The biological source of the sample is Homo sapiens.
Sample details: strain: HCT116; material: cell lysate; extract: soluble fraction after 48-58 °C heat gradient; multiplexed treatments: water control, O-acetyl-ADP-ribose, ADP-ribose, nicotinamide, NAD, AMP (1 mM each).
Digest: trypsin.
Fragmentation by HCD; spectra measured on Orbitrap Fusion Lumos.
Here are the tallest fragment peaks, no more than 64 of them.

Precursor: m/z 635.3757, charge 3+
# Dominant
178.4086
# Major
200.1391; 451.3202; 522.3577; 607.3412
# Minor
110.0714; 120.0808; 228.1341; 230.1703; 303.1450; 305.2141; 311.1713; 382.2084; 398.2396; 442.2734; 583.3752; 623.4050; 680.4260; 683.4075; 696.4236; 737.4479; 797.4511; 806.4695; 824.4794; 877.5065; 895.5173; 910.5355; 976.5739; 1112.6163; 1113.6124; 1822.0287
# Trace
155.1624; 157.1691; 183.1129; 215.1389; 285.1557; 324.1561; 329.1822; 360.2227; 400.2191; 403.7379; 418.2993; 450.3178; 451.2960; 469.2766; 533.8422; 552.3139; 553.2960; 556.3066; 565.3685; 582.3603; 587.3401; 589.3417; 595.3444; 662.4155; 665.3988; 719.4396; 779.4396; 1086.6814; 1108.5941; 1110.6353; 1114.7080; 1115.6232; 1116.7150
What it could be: {"NLTALGLNLVASGGTAK(+304.21)": "99%"}
PTMs: a TMTpro tag on K17; Formula: C77[13C]7H147N21[15N]2O26; Mass error: -0.5 ppm; Matched intensity: 47%; Bonds covered: 13 of 16; Protein match: Bifunctional purine biosynthesis protein ATIC (ATIC, P31939); Position in protein: 23-39; Observed mass: 1903.105 Da; Order not shown by the fragments: N1-L2, L5-L7
Peak annotations: {"y1": 451.3202, "a2": 200.1391, "y2": 522.3577, "y7-H2O": 877.5065, "b2": 228.1341, "y7": 895.5173, "y6": 824.4794, "y5": 737.4479, "b9": 910.5355, "y3": 623.4050, "y6-H2O": 806.4695, "b4-H2O": 382.2084, "y8-H2O": 976.5739, "y4": 680.4260, "b7": 683.4075, "b3-H2O": 311.1713, "internal-LGLN": 398.2396, "b8": 797.4511, "whole tag": 305.2141, "b8-H2O": 779.4396, "internal-GLN": 285.1557, "y5-H2O": 719.4396, "b4": 400.2191, "y4-H2O": 662.4155, "b6-NH3": 553.2960, "internal-LT": 215.1389, "b7-H2O": 665.3988, "b3": 329.1822, "y6-H2O++": 403.7379, "y5-H2O++": 360.2227, "b6-H2O": 552.3139}